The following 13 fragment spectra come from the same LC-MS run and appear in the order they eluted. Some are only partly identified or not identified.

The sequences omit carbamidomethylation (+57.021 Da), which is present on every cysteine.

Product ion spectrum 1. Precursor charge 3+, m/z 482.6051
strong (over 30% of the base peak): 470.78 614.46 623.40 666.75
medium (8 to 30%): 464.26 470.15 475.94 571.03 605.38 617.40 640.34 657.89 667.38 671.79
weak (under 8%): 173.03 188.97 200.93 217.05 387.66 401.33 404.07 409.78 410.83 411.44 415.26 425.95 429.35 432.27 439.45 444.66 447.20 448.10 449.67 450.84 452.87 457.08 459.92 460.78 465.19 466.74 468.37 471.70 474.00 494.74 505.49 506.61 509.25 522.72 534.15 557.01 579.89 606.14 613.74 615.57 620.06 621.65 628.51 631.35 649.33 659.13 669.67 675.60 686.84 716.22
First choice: ISSNAEKVSTPGKK [confident, 99%]
Stretches of unproven order: S3-V8, S9-T10, P11-K14
Annotation: 429.35 [y4], 617.40 [y6], 623.40 [y12^2], 666.75 [y13^2], 571.03 [y11-H2O^2], 614.46 [y12-H2O^2], 657.89 [y13-H2O^2]

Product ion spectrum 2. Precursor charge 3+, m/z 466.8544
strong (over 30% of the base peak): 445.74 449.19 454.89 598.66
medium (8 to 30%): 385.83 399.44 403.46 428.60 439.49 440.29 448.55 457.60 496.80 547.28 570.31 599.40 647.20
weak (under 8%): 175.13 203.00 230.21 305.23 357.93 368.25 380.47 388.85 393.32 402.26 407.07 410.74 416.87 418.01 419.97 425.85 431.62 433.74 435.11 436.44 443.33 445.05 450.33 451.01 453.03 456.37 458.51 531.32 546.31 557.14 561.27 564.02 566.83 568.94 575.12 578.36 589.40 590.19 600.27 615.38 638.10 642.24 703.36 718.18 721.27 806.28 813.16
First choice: DSGM[Oxidation]SVMEM[Oxidation]SHR [likely, 65%]; else DSGM[Oxidation]SVM[Oxidation]EMSHR [unlikely, 35%]
Annotation, assuming the first: 546.31 [y4], 806.28 [y6], 403.46 [y6^2], 496.80 [y8^2], 570.31 [y9^2], 598.66 [y10^2], 428.60 [y11^3], 203.00 [b2], 407.07 [b4], 399.44 [y3 or y10^3]

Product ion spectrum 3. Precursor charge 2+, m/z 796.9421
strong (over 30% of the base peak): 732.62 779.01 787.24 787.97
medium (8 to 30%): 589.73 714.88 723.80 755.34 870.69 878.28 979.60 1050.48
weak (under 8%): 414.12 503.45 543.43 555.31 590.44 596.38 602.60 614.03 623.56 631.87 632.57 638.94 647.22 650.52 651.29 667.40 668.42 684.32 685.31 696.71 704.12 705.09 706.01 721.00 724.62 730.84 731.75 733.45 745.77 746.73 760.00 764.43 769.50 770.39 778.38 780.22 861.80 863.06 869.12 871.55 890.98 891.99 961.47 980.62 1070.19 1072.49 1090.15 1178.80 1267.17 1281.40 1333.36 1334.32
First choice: EGLDKATFVESIRK [confident, 99%]
Stretches of unproven order: G2-D4, F8-V9, S11-K14
Annotation: 503.45 [y4], 632.57 [y5], 878.28 [y7], 979.60 [y8], 1050.48 [y9], 1178.80 [y10], 732.62 [y13^2], 543.43 [b5], 596.38 [b6-H2O], 1072.49 [b10-H2O], 714.88 [b13-H2O^2], 589.73 [y10^2 or b11^2], 723.80 [b13^2 or y13-H2O^2], 787.97 [precursor-H2O^2], 980.62 [y8 M+1]

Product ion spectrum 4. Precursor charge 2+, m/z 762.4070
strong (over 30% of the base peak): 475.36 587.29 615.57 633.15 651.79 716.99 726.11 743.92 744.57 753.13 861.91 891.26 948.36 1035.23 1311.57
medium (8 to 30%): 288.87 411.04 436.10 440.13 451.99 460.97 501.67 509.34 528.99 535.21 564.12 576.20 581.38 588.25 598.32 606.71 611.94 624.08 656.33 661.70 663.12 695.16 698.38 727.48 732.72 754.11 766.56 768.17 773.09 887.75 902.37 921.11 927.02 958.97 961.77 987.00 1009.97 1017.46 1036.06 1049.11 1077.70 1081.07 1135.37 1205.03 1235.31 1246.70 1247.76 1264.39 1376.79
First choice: VLYISGEESASQIK [confident, 99%]
Stretches of unproven order: V1-L2, Y3-I4, E7-Q12, I13-K14
Annotation: 891.26 [y8], 948.36 [y9], 1035.23 [y10], 1311.57 [y12], 656.33 [y12^2], 576.20 [b5], 1264.39 [b12], 633.15 [y6 or b6], 753.13 [precursor-H2O^2], 1036.06 [y10 M+1]

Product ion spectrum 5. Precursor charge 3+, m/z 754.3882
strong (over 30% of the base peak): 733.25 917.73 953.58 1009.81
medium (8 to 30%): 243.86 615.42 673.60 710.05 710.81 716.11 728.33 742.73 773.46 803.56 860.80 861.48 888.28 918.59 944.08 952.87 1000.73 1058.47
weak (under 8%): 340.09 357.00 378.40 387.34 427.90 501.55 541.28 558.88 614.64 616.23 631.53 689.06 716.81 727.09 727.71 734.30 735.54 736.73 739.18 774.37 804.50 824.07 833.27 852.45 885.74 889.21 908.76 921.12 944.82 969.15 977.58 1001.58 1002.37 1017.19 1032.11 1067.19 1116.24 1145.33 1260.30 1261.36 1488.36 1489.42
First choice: DQLAIDKTM[Oxidation]IDLDGTPNKEK [confident, 99%]
Stretches of unproven order: D1-Q2, T8-I10, D13-E19
Annotation: 888.28 [y8], 1116.24 [y10], 558.88 [y10^2], 739.18 [y13^2], 803.56 [y14^2], 860.80 [y15^2], 917.73 [y16^2], 952.87 [y17^2], 1009.81 [y18^2], 673.60 [y18^3], 243.86 [b2], 357.00 [b3], 427.90 [b4], 541.28 [b5], 1145.33 [b10], 1260.30 [b11], 1058.47 [b19^2], 944.08 [y17-H2O^2], 710.05 [y19-H2O^3], 615.42 [y11^2 or y5], 716.11 [y6 or y19^3], 773.46 [b14^2 or y7], 1000.73 [y18-H2O^2 or y18-NH3^2], 889.21 [y8 M+1], 1261.36 [b11 M+1]

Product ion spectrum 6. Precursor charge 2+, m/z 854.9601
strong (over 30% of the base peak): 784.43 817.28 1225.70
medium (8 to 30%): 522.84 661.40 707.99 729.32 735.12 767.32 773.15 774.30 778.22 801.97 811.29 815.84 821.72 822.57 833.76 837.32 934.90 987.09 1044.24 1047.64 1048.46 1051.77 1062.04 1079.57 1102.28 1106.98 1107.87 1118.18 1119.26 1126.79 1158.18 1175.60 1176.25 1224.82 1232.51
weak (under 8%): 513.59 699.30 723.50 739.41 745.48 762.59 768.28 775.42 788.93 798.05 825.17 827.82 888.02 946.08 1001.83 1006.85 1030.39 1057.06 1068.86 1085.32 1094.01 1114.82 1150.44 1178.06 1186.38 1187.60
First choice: [Gln->pyro-Glu]-QAQVLNAGGIIQQETR [probable, 90%]
Stretches of unproven order: Q1-L5, N6-A7, G8-I10, I11-Q12, Q13-R16
Annotation: 774.30 [y6], 1186.38 [y11], 522.84 [b5], 707.99 [b7], 1176.25 [b12], 1030.39 [b11-H2O], 775.42 [y6 M+1]

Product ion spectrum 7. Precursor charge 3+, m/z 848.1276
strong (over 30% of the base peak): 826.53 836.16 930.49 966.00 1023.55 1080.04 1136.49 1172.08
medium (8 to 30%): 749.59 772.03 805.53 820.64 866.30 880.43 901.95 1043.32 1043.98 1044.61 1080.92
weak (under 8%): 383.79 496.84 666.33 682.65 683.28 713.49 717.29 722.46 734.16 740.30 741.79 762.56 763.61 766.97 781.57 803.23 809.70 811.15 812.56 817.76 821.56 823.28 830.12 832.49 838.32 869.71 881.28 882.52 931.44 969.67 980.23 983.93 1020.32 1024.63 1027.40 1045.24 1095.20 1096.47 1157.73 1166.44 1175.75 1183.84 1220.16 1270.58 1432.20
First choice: AQALLDAGADAIVIDTAHGHSAGVIR [probable, 90%]
Stretches of unproven order: A1-Q2, D10-A17, H18-R26
Annotation: 866.30 [y17^2], 901.95 [y18^2], 930.49 [y19^2], 966.00 [y20^2], 1023.55 [y21^2], 1080.04 [y22^2], 1136.49 [y23^2], 1172.08 [y24^2], 683.28 [b7], 740.30 [b8], 805.53 [b17^2], 666.33 [b7-NH3]

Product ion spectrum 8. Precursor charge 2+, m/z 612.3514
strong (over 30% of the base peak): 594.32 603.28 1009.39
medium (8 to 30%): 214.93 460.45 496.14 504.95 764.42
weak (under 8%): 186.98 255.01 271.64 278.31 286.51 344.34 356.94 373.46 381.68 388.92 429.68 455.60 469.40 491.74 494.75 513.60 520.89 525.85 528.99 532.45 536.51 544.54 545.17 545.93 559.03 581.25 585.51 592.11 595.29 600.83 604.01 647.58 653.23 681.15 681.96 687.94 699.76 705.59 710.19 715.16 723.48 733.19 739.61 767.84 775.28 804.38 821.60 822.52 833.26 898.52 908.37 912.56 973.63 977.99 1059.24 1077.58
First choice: TLTSGVEYLLK [confident, 99%]
Stretches of unproven order: T1-L2, S4-G5, E7-L10
Annotation: 764.42 [y6], 908.37 [y8], 1009.39 [y9], 504.95 [y9^2], 214.93 [b2], 460.45 [b5], 559.03 [b6], 1077.58 [b10], 804.38 [y7-NH3], 496.14 [y9-H2O^2], 833.26 [b8-H2O], 186.98 [a2], 603.28 [precursor-H2O^2]

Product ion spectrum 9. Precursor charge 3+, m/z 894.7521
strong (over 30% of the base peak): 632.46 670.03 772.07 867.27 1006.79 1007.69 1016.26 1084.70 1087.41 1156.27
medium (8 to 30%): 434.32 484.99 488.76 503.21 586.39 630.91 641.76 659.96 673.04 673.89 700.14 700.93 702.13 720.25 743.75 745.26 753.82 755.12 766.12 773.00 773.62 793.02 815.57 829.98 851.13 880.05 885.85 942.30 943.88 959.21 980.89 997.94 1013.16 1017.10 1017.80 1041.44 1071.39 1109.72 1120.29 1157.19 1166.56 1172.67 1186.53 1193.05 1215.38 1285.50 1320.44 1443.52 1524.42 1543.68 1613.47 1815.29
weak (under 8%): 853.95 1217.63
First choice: ALEEAGVPTISVEDVTGFPEM[Oxidation]M[Oxidation]DGR [probable, 90%]
Stretches of unproven order: A1-E4, G6-V7, P8-V15, G17-F18, P19-R25
Annotation: 867.27 [y7], 434.32 [y7^2], 1071.39 [y9], 1172.67 [y10], 1006.79 [y18^2], 1084.70 [y20^2], 1120.29 [y21^2], 670.03 [b7], 997.94 [y18-H2O^2]

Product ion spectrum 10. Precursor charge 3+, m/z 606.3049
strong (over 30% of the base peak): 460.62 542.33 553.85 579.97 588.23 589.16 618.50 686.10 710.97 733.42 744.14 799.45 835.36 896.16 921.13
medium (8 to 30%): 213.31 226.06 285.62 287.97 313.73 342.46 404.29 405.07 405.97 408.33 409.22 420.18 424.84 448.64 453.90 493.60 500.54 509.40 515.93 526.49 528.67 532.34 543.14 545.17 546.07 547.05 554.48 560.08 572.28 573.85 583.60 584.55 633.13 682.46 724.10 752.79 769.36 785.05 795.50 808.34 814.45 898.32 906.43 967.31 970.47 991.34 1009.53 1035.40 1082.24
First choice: M[Oxidation]LGDFMPIYDATVVTK [likely, 80%]; else MLGDFM[Oxidation]PIYDATVVTK [unlikely, 20%]
Annotation, assuming the first: 547.05 [y5], 733.42 [y7], 896.16 [y8], 448.64 [y8^2], 553.85 [y10^2], 835.36 [y15^2], 579.97 [b5], 710.97 [b6], 921.13 [b8], 542.33 [b9^2], 686.10 [b12^2], 785.05 [b14^2]

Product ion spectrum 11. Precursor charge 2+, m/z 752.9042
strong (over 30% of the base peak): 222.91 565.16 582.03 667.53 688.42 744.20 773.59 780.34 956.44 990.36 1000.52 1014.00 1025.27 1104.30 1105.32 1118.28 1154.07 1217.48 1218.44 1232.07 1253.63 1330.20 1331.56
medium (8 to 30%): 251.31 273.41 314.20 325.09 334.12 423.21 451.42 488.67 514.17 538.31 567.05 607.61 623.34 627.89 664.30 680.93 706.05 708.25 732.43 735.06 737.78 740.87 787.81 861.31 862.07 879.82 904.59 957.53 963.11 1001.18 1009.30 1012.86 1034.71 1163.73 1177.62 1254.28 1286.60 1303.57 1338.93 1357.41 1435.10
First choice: [Gln->pyro-Glu]-QAAAYREMSLLLR [confident, 99%]
Stretches of unproven order: Q1-A4, Y5-R6, M8-S9, L12-R13
Annotation: 514.17 [y4], 732.43 [y6], 861.31 [y7], 325.09 [b4], 1104.30 [b10], 1217.48 [b11], 744.20 [precursor-H2O^2], 1105.32 [b10 M+1], 1218.44 [b11 M+1]

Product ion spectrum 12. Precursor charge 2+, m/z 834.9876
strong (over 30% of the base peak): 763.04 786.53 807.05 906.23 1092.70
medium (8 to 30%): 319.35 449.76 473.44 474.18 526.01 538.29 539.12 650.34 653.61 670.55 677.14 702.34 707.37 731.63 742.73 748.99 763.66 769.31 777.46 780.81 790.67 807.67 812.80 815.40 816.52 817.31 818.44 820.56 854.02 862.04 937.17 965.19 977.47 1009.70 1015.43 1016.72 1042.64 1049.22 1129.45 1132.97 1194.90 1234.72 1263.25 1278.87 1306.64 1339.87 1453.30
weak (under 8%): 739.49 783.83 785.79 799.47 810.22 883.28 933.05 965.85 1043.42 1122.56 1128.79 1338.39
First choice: ALAPALLLVPGMSLM[Oxidation]R [probable, 85%]; else ALAPALLLVPGM[Oxidation]SLMR [unlikely, 15%]
Stretches of unproven order: L2-A3, P4-L7, P10-G11, M12-S13, L14-R16
Annotation, assuming the first: 807.05 [y7], 906.23 [y8], 707.37 [y13^2], 799.47 [y15^2], 650.34 [b7], 763.66 [b8], 1016.72 [b11], 1234.72 [b13]

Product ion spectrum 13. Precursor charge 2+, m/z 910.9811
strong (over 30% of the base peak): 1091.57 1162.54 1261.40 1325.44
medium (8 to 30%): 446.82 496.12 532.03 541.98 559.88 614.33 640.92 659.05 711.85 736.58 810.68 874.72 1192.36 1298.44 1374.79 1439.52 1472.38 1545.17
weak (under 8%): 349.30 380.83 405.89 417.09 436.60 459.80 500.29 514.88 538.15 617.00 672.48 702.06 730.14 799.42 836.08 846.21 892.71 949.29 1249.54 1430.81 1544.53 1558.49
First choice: ELGFIVAPDDLFIDTR [probable, 90%]
Stretches of unproven order: E1-F4, P8-R16
Annotation: 1091.57 [y9], 1162.54 [y10], 1261.40 [y11], 1374.79 [y12], 446.82 [b4], 559.88 [b5], 659.05 [b6], 730.14 [b7], 541.98 [b5-H2O], 640.92 [b6-H2O], 532.03 [a5], 702.06 [a7], 799.42 [a8]

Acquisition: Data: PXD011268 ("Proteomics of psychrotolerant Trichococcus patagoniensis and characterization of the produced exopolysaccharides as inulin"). Sample: Trichococcus patagoniensis. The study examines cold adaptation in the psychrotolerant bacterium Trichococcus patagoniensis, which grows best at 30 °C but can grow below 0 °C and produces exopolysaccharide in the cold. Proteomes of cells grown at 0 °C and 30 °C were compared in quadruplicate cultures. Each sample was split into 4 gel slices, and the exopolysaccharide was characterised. Sample conditions: strain: DSM 18806T; material: cells; treatment: growth at 30 °C; extract: French press lysate, in-gel tryptic digest; fraction: gel slice b. Proteins were proteolysed with trypsin. MS instrument: LTQ Orbitrap | fragmentation: CID. Fragment masses are of low resolution, good to about 0.5 m/z.